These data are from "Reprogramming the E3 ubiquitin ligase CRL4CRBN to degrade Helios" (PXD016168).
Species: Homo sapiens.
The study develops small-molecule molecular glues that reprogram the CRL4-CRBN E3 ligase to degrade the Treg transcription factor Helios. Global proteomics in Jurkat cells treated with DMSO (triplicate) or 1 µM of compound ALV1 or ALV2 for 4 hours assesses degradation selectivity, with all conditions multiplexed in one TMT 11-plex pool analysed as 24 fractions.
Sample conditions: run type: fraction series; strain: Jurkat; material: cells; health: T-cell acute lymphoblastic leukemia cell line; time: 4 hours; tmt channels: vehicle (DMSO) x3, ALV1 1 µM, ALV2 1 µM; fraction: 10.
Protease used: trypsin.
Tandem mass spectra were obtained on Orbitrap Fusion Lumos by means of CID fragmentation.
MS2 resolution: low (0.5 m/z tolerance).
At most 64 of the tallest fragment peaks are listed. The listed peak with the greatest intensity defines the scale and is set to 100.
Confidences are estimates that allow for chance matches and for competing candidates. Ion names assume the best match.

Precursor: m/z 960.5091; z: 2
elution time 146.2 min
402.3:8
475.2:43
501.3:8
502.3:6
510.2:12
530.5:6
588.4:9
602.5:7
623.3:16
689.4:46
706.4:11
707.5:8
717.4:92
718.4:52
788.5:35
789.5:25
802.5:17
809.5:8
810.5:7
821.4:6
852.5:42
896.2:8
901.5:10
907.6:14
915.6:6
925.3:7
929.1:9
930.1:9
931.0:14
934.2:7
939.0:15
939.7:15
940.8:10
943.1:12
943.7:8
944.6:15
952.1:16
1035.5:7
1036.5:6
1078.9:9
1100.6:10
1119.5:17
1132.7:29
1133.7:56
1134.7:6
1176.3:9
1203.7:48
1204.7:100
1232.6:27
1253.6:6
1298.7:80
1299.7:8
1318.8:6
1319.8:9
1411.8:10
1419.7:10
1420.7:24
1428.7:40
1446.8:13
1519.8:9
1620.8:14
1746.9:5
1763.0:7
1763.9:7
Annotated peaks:
402.3,b(2)
501.3,b(3)
602.5,b(4)
689.4,a(5)
717.4,b(5)
718.4,b(5) 13C
788.5,b(6)
809.5,y(6)
1035.5,y(8)
1036.5,y(8) 13C
1132.7,y(9)
1203.7,y(10)
1253.6,b(10)-18
1318.8,y(11)
1419.7,y(12)
Ranking:
* (tmt)-ATVTDAPPEC(cam)FLTLR	99%
Mods: a TMT 6/10/11-plex tag on the N-terminus and carbamidomethylation on C10; Calculated mass: 1919.0025 Da; Precursor error: +0.6 ppm; Explained intensity: 30%; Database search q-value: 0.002; Organism: Homo sapiens; Measured neutral mass: 1919.004 Da; Termini: one end was not made by the enzyme; Residues whose order the peaks leave open: A1-T2, P8-E9, C10-R15